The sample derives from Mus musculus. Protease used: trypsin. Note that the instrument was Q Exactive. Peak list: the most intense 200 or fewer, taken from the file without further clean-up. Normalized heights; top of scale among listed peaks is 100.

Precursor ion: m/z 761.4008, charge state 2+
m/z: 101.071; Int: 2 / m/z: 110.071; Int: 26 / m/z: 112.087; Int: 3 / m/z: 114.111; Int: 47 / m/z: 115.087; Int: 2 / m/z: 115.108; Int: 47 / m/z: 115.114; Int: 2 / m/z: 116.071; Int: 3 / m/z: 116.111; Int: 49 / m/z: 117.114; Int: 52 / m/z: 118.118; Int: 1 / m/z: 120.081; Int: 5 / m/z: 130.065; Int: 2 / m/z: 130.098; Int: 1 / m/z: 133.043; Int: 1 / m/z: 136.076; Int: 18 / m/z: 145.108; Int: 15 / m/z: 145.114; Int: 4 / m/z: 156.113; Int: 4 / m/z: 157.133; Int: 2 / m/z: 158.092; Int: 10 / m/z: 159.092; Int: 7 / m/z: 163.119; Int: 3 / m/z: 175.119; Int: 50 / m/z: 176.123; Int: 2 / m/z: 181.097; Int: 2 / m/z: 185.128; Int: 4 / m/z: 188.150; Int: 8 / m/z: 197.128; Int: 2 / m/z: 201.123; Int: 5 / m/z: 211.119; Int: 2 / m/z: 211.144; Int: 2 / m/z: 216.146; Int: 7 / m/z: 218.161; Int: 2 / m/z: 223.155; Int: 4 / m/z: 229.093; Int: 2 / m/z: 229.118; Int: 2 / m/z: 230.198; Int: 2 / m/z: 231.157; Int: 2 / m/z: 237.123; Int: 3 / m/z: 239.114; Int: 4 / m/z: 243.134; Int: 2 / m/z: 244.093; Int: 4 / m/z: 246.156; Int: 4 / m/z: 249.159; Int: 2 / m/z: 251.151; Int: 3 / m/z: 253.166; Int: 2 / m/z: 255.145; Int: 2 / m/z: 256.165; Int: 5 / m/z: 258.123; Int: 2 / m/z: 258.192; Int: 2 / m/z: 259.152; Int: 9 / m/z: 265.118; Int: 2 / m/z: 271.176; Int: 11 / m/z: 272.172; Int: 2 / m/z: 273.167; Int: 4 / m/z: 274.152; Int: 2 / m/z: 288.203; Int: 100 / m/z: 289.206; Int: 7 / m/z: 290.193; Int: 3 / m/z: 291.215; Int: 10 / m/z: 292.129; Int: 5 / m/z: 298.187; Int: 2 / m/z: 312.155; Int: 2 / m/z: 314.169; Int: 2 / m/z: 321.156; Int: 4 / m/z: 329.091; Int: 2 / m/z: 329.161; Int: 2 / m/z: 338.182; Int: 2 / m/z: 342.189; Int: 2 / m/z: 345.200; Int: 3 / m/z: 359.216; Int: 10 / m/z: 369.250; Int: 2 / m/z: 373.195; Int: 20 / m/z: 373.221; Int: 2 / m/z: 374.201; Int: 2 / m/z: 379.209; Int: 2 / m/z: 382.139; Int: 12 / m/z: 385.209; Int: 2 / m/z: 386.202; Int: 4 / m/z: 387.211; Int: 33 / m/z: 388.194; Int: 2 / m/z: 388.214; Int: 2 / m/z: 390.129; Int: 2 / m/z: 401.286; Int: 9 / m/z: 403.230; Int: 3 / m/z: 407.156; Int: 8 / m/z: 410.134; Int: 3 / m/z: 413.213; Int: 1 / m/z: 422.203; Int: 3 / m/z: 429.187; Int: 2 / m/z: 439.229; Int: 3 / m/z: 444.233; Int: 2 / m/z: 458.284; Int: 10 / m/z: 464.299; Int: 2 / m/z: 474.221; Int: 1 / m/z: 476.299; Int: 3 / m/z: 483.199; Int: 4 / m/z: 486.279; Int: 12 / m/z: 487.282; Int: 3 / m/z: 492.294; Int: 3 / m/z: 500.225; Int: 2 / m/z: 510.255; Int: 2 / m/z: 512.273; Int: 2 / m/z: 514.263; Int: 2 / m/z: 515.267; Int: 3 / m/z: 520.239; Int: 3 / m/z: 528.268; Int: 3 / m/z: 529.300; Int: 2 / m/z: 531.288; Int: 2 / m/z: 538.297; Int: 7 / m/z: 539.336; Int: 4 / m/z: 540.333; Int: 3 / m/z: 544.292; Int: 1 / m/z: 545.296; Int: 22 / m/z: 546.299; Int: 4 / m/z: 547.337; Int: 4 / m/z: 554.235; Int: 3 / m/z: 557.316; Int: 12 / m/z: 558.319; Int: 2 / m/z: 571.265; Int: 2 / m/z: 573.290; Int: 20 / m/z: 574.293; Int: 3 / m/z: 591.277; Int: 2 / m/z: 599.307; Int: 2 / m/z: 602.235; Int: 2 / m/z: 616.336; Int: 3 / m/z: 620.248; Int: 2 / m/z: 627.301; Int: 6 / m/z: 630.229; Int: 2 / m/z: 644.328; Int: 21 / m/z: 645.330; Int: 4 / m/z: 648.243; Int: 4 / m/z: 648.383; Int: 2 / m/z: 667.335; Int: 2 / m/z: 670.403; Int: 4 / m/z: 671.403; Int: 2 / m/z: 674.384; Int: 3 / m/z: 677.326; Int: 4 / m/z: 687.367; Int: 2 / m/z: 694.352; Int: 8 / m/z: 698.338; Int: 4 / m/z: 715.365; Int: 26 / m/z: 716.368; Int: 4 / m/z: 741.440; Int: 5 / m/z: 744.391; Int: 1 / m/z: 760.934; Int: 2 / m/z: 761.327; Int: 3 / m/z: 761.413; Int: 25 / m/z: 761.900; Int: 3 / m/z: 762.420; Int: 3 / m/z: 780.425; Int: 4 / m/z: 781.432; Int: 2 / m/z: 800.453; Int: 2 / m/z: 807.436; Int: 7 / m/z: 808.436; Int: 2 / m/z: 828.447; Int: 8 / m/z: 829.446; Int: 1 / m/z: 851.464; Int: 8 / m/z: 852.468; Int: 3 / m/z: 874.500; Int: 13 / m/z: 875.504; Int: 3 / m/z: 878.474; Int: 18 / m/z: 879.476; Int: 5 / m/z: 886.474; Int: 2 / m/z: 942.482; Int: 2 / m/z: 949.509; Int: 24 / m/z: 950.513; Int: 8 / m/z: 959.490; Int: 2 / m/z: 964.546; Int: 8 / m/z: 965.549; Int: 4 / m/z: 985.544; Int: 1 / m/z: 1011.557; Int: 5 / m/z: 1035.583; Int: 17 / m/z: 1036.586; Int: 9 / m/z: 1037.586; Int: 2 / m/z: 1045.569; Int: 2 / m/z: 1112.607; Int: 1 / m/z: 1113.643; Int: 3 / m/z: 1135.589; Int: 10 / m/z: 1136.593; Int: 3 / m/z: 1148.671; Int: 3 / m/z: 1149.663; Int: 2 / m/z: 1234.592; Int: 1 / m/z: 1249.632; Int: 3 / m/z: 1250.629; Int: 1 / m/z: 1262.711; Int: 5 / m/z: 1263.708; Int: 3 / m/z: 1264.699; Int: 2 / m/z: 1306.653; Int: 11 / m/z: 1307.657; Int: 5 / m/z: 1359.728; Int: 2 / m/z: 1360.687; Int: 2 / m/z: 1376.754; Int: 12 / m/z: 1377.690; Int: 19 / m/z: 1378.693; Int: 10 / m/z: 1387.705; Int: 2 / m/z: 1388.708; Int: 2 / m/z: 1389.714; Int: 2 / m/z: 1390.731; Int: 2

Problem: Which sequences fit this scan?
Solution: {"(itraq4)-AGNWAAIYQDIR": "almost certain, 99%"}

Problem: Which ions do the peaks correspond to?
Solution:
| m/z | ion |
|---|---|
| 288.203 | y2 |
| 117.114 | reporter |
| 175.119 | y1 |
| 116.111 | reporter |
| 115.108 | reporter |
| 114.111 | reporter |
| 387.211 | b3 |
| 715.365 | b6 |
| 949.509 | y8 |
| 545.296 | a4 |
| 644.328 | b5 |
| 573.290 | b4 |
| 136.076 | Imm-Y |
| 878.474 | y7 |
| 145.108 | tag ion |
| 1306.653 | y11 |
| 271.176 | y2-NH3 |
| 158.092 | y1-NH3 |
| 359.216 | a3 |
| 1135.589 | y9 |
| 828.447 | b7 |
| 188.150 | a1 |
| 407.156 | int(YQD) |
| 694.352 | y5 |
| 950.513 | y8 M+1 |
| 216.146 | b1 |
| 289.206 | y2 M+1 |
| 159.092 | Imm-W |
| 807.436 | y6 |
| 627.301 | b5-NH3 |
| 1307.657 | y11 M+1 |
| 256.165 | int(AAI) |
| 292.129 | int(YQ) |
| 879.476 | y7 M+1 |
| 201.123 | int(DI-CO) |
| 185.128 | int(AI) |
| 698.338 | b6-NH3 |
| 645.330 | b5 M+1 |
| 386.202 | y3-NH3 |
| 244.093 | int(QD) |
| 716.368 | b6 M+1 |
| 546.299 | a4 M+1 |
| 273.167 | b2 |
| 677.326 | y5-NH3 |
| 1136.593 | y9 M+1 |
| 403.230 | y3 |
| 574.293 | b4 M+1 |
| 520.239 | int(IYQD) |
| 1249.632 | y10 |
| 616.336 | a5 |
| 112.087 | Imm-R-NH3 |
| 329.161 | int(WAA) |
| 157.133 | int(AI-CO) |
| 531.288 | y4 |
| 176.123 | y1 M+1 |
| 429.187 | int(GNWA) |
| 229.118 | int(DI) |
| 687.367 | a6 |
| 514.263 | y4-NH3 |
| 388.214 | b3 M+1 |
| 800.453 | a7 |
| 808.436 | y6 M+1 |
| 115.114 | reporter |
| 101.071 | Imm-Q |
| 258.123 | int(WA) |
| 1250.629 | y10 M+1 |
| 829.446 | b7 M+1 |
| 1234.592 | b10 |
| 118.118 | reporter M+1 |

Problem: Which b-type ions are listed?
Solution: b1, b2, b3, b4, b5, b6, b7 and b10.